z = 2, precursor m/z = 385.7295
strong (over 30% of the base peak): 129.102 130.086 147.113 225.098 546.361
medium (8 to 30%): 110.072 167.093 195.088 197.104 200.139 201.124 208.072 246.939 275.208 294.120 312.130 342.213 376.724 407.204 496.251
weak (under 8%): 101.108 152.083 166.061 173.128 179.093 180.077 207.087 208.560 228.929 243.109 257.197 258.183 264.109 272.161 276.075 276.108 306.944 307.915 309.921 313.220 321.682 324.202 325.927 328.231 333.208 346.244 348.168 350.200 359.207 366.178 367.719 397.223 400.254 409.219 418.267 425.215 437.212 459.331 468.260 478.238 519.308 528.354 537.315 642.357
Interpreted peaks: 147.113 y(1) +K | 275.208 y(2) +K | 346.244 y(3) +A | 459.331 y(4) +L | 546.361 y(5) +S | 342.213 y(6)²⁺ +H | 225.098 b(2) +SH | 312.130 b(3) +S | 425.215 b(4) +L | 496.251 b(5) +A | 129.102 y(1)-H2O | 130.086 y(1)-NH3 | 257.197 y(2)-H2O | 258.183 y(2)-NH3 | 328.231 y(3)-H2O | 528.354 y(5)-H2O | 333.208 y(6)-H2O²⁺ | 207.087 b(2)-H2O | 294.120 b(3)-H2O | 407.204 b(4)-H2O | 478.238 b(5)-H2O | 197.104 a(2) | 468.260 a(5) | 376.724 precursor-H2O²⁺ | 173.128 internal SL-CO | 200.139 internal AK | 201.124 internal SL | 272.161 internal SLA | 400.254 internal SLAK | 409.219 internal HSLA | 101.108 immonium K | 110.072 immonium H
Proposed peptide: SHSLAKK 99%
Formula: C33H59N11O10; Monoisotopic mass: 769.4446 Da; Precursor error: -0.2 ppm; Explained intensity: 79%; Bond coverage: 6 of 6; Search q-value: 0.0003; Measured neutral mass: 769.444 Da; Order not fixed by the main ion series: none

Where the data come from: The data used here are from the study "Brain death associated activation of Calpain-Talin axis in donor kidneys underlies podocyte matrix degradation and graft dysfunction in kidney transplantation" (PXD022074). The sample was sourced from Homo sapiens. Sample details: run type: fraction series; material: kidney cortex biopsy, pooled; fraction: gel slice 14. Protease used: trypsin. Data acquired on Q Exactive HF.